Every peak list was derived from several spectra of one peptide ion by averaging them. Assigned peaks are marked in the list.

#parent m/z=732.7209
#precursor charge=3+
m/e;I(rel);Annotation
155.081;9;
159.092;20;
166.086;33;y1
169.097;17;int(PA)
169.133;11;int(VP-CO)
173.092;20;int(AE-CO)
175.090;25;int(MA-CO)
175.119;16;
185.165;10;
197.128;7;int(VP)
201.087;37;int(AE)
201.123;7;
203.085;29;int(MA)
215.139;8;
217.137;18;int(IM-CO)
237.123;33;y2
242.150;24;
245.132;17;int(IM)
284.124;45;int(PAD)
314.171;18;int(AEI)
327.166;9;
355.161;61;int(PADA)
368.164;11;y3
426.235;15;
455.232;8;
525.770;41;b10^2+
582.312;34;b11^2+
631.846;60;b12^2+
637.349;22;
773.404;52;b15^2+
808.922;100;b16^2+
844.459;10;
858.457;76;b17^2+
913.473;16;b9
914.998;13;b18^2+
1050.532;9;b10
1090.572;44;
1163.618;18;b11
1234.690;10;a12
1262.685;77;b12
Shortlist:
  RAEIVAGSEHIVPADAVIMAF: 99%
PTMs: none
Elemental formula: C98H158N26O29S
Protein: Glutamate synthase [NADPH] small chain (gltD, P09832)
Residues: 379-399
Order not shown by the fragments: R1-E9, P13-D15

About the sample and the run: The sample under study is from Escherichia coli. Fragmentation technique: HCD.